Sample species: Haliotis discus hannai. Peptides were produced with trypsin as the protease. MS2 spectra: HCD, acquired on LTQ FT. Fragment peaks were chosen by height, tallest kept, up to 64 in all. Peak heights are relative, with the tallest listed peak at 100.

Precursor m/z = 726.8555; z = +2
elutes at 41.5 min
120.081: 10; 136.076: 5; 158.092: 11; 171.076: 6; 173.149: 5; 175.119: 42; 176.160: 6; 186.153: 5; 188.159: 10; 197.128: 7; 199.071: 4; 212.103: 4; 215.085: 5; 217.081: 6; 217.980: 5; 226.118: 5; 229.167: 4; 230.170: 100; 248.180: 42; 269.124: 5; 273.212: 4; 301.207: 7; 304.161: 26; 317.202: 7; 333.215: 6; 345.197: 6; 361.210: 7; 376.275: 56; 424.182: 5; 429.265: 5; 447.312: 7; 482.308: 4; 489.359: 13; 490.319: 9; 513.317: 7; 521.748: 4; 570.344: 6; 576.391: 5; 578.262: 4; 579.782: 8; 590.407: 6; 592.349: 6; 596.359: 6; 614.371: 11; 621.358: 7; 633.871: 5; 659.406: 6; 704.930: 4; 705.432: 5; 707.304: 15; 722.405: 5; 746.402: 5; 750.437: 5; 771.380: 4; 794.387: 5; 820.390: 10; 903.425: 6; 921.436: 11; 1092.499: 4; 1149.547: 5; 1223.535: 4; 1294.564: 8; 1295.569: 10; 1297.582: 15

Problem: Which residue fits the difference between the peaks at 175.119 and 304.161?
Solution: gap=129.042; residue=glutamate (E); residue mass=129.043

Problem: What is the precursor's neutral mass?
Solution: It is 1451.696 Da, since (m/z − 1.00728) × 2 gives that value.

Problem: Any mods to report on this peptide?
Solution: Yes, it bears a TMT 6/10/11-plex tag on the N-terminus.

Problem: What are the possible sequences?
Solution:
* (tmt)-MNCELTVEER, high

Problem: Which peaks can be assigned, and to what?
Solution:
158.092 → y1-NH3
175.119 → y1
230.170 → tag ion
304.161 → y2
333.215 → a1
361.210 → b1
578.262 → b3
707.304 → b4
746.402 → y6
820.390 → b5
903.425 → b6-H2O
921.436 → b6
1092.499 → y9
1149.547 → b8

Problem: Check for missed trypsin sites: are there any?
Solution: No.